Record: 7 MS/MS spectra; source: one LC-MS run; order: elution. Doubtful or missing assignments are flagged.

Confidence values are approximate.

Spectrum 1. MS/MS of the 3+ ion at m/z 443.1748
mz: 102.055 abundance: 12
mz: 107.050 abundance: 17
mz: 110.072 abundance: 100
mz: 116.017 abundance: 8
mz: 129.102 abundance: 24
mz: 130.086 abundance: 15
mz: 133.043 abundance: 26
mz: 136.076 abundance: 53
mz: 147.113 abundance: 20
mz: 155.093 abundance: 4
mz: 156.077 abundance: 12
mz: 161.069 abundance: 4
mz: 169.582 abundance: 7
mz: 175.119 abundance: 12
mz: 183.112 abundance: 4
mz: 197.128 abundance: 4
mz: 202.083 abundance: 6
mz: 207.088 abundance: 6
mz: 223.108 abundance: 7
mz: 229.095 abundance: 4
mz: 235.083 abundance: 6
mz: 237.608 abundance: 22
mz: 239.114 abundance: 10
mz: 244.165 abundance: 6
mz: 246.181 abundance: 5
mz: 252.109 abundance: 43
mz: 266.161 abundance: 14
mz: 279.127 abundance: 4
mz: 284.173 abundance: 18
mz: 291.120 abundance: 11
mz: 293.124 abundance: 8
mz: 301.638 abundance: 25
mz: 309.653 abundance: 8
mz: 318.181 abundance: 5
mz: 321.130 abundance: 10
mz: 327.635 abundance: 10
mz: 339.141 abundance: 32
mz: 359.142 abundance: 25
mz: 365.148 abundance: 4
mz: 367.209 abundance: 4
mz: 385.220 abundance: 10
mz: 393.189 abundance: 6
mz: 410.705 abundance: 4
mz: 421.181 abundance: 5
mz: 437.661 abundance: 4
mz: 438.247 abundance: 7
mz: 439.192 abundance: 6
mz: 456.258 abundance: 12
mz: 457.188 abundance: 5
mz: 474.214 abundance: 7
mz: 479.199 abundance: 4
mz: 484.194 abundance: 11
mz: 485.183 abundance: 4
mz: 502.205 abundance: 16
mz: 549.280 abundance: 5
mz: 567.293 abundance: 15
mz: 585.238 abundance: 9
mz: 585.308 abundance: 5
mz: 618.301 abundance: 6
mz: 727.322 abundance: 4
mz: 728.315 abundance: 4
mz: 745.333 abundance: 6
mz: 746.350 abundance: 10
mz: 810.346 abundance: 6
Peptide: no peptide assigned
Observed mass: 1326.503 Da

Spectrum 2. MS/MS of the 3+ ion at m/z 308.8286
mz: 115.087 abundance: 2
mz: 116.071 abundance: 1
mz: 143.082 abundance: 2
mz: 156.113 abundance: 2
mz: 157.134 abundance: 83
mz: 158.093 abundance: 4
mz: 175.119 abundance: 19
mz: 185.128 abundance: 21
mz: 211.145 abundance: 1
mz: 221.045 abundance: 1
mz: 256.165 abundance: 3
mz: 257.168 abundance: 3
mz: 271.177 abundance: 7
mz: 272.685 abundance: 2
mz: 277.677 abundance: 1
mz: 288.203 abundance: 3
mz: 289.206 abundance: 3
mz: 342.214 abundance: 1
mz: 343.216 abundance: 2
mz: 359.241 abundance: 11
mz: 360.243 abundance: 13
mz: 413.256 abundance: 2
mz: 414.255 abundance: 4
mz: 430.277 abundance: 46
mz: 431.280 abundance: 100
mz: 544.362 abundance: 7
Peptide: unknown
Observed mass: 923.464 Da

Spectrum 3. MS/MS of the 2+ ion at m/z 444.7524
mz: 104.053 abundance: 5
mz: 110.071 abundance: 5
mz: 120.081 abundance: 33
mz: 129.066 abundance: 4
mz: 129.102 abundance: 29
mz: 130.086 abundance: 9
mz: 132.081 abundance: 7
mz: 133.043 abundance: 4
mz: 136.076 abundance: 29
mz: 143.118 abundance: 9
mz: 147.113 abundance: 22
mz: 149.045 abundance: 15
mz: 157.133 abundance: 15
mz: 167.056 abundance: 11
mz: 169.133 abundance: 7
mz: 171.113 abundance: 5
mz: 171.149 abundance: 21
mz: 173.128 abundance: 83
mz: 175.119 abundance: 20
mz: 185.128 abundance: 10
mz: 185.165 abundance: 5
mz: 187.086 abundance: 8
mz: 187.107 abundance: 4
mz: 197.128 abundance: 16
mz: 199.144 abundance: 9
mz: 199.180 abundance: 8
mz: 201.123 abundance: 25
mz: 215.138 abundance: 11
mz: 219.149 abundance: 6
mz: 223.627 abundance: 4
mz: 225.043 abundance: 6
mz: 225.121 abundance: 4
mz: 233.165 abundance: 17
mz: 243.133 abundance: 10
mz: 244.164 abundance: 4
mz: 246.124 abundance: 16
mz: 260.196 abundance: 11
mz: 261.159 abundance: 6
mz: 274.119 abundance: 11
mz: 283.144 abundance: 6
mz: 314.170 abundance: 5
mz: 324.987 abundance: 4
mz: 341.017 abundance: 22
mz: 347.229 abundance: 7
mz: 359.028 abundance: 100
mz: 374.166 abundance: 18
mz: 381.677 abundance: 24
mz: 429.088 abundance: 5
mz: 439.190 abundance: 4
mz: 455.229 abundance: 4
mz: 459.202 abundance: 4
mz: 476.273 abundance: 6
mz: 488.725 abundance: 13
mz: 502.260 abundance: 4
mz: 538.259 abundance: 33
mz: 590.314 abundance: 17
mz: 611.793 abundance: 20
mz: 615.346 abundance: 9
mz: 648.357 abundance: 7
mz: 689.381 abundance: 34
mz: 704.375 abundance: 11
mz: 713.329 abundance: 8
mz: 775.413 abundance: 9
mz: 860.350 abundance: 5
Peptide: LAC(cam)LNAVK
Match probability: 0.45
Observed mass: 887.490 Da
Ion assignments: 147.113 -> y1 +K | 704.375 -> y6 | 775.413 -> y7 +A | 185.128 -> b2 +LA | 129.102 -> y1-H2O | 130.086 -> y1-NH3 | 157.133 -> a2 | 133.043 -> imm C(cam)

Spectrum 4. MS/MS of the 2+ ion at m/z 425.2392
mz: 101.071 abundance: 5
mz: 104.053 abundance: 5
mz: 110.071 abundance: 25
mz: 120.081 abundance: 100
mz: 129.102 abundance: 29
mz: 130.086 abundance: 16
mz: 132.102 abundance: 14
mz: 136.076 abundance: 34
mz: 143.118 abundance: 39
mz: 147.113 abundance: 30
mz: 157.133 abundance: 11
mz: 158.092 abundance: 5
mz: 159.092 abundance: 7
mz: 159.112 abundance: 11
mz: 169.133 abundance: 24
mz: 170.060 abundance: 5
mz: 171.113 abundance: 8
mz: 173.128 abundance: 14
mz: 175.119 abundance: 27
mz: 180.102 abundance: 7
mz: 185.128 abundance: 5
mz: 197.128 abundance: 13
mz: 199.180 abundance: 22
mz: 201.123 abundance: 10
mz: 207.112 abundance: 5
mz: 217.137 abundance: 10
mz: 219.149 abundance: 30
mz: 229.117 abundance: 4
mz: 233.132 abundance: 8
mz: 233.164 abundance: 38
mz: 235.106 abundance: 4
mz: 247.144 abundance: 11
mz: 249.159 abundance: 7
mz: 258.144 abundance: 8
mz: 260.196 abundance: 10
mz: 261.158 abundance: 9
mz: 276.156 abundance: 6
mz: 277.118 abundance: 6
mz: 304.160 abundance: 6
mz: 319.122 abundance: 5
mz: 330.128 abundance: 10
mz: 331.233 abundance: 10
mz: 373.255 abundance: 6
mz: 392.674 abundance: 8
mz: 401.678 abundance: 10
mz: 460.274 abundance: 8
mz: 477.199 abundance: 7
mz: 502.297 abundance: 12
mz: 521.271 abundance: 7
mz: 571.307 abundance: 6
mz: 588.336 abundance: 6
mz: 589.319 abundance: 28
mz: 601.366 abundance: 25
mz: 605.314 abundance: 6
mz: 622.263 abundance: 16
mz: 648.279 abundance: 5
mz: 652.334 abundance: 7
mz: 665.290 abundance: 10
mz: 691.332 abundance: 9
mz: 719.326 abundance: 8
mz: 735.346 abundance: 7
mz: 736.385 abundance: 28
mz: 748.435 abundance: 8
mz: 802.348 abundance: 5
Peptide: LFEEALK
Match probability: 0.98
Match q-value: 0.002
Observed mass: 848.464 Da
Ion assignments: 147.113 -> y1 +K | 260.196 -> y2 +L | 331.233 -> y3 +A | 460.274 -> y4 +E | 589.319 -> y5 +E | 736.385 -> y6 +F | 261.158 -> b2 +LF | 129.102 -> y1-H2O | 130.086 -> y1-NH3 | 571.307 -> y5-H2O | 233.164 -> a2 | 330.128 -> internal-EEA | 477.199 -> internal-FEEA | 120.081 -> imm F

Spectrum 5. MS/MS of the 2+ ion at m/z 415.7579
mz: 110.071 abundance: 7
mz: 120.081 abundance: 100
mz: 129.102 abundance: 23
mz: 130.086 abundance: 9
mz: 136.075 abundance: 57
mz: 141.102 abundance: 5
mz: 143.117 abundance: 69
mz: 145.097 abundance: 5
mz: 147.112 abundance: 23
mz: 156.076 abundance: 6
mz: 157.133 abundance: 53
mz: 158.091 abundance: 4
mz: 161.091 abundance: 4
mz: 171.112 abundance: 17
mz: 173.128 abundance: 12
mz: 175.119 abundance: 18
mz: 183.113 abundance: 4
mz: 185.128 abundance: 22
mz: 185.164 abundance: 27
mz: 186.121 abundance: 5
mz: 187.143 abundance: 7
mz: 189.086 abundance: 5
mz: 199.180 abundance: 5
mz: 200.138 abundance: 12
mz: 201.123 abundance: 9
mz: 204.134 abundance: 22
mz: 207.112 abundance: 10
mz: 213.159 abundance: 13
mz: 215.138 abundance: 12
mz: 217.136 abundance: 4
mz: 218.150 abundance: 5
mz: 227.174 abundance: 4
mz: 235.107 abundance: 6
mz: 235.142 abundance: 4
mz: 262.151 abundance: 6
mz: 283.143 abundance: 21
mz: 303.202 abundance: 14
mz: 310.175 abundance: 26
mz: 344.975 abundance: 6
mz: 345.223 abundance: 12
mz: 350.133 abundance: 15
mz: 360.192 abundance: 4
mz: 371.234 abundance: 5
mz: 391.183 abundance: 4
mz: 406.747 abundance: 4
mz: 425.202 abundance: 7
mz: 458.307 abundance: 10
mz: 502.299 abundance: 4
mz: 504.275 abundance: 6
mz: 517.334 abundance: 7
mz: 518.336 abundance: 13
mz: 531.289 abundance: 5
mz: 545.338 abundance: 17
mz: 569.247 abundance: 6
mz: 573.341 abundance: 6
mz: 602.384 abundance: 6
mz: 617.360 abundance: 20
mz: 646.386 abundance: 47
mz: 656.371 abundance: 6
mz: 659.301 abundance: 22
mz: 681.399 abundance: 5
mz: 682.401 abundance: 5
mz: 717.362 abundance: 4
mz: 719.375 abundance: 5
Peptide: ALTSLGLR
Match probability: 0.90
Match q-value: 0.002
Observed mass: 829.501 Da
Ion assignments: 175.119 -> y1 +R | 345.223 -> y3 +GL | 458.307 -> y4 +L | 545.338 -> y5 +S | 646.386 -> y6 +T | 185.128 -> b2 +AL | 158.091 -> y1-NH3 | 371.234 -> y7-H2O++ | 157.133 -> a2

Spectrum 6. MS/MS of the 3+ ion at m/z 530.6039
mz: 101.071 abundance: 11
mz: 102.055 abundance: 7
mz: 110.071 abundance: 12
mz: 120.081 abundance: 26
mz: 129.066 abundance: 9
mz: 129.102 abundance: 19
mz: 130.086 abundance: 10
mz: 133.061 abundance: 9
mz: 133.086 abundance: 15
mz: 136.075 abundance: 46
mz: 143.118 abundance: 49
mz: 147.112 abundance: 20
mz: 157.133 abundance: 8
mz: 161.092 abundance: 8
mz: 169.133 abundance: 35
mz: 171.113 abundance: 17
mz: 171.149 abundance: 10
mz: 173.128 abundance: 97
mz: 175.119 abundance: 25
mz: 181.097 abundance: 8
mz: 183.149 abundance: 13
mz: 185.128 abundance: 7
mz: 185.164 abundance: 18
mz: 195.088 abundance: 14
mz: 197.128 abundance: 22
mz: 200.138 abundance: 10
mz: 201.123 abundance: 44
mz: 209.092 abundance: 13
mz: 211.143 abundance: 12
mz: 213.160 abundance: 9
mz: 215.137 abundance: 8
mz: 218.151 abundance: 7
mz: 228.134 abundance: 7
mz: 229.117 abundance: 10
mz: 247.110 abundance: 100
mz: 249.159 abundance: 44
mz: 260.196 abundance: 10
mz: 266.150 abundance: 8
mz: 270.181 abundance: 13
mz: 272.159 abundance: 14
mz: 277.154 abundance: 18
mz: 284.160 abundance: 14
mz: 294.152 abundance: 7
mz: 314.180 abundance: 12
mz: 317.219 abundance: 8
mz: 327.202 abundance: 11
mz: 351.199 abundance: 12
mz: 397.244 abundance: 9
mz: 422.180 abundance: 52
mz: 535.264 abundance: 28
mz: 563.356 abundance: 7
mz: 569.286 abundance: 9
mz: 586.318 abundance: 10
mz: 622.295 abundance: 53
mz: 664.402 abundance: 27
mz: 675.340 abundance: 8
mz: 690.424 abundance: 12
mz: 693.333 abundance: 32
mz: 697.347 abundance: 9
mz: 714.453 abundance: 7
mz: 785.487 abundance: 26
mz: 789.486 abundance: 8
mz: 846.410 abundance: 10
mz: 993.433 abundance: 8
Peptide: unassigned
Observed mass: 1588.790 Da

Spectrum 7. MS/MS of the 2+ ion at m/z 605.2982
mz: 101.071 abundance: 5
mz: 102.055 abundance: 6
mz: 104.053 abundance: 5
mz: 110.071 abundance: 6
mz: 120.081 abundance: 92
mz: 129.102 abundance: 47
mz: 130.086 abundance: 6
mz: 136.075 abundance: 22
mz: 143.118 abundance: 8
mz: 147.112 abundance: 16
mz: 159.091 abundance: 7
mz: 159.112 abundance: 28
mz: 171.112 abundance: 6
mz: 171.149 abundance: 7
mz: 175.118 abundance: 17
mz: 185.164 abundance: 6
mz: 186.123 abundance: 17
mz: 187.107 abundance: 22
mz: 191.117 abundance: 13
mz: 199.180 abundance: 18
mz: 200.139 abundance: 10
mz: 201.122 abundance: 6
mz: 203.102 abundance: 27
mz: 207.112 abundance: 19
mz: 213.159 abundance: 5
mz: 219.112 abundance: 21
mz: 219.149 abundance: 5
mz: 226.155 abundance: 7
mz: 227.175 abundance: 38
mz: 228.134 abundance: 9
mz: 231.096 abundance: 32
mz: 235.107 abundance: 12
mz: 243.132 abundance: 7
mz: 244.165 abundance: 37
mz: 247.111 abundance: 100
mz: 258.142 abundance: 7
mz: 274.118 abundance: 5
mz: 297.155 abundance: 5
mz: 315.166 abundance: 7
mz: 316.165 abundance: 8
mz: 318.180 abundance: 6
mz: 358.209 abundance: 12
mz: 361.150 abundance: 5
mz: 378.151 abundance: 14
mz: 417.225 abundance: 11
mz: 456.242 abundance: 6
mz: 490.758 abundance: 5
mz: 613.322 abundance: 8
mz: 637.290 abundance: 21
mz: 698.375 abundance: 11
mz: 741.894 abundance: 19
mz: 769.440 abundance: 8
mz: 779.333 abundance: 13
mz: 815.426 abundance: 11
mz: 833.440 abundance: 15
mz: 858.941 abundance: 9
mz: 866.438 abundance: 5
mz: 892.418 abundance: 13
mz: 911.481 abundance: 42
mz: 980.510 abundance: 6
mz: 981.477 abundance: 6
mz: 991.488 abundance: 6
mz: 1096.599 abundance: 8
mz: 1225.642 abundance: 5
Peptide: AFVLSEC(cam)LDR
Match probability: 0.65
Observed mass: 1208.582 Da
Ion assignments: 175.118 -> y1 +R | 779.333 -> y6 | 892.418 -> y7 +L | 991.488 -> y8 +V | 219.112 -> b2 +AF | 318.180 -> b3 +V | 191.117 -> a2 | 102.055 -> imm E | 120.081 -> imm F
Probably mixed in: VSFSGIEGKPEDVLNPK, 3+, precursor 605.99. Ions: 147.112 -> y1 | 187.107 -> b2 | 244.165 -> y2 | 358.209 -> y3 | 911.481 -> y8 | 1096.599 -> y10 | 1225.642 -> y11

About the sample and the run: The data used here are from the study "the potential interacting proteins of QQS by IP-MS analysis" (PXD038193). This sample is of Arabidopsis thaliana origin. Recorded for this sample: material: anthers; time: flower stage 12-15; genotype: QQS overexpression (35S:QQS-Flag); extract: anti-FLAG immunoprecipitation. The enzyme used for digestion was trypsin. Fragmentation by HCD; spectra measured on LTQ.